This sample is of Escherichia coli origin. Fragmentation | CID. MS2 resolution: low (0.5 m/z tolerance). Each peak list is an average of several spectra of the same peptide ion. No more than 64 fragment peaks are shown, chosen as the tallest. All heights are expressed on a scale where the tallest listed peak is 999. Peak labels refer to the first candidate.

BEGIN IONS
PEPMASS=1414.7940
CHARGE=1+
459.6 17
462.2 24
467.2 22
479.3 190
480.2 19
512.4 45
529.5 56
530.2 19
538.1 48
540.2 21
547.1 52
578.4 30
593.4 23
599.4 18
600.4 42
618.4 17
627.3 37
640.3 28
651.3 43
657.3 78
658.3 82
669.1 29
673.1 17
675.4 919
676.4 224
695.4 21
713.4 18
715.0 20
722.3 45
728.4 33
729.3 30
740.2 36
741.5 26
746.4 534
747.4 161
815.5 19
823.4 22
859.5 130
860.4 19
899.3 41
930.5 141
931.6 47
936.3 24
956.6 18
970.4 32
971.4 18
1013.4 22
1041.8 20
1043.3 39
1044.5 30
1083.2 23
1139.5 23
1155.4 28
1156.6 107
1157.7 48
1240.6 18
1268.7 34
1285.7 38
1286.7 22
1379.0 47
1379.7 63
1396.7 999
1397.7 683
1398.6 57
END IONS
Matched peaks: 1396.7 -> prec-H2O, 675.4 -> y6, 746.4 -> y7, 676.4 -> y6 iso1, 479.3 -> y4, 747.4 -> y7 iso1, 930.5 -> y9, 859.5 -> y8, 1156.6 -> y11, 658.3 -> y6-NH3, 1157.7 -> y11 iso1, 931.6 -> y9 iso1, 1285.7 -> y12, 1286.7 -> y12 iso1, 860.4 -> y8 iso1, 480.2 -> y4 iso1
Match: EELLAIAPVFGQK, probability 99%
Modifications: none
Intensity explained: 63%
Organism: Escherichia coli
Stretches of unproven order: P8-V9, F10-K13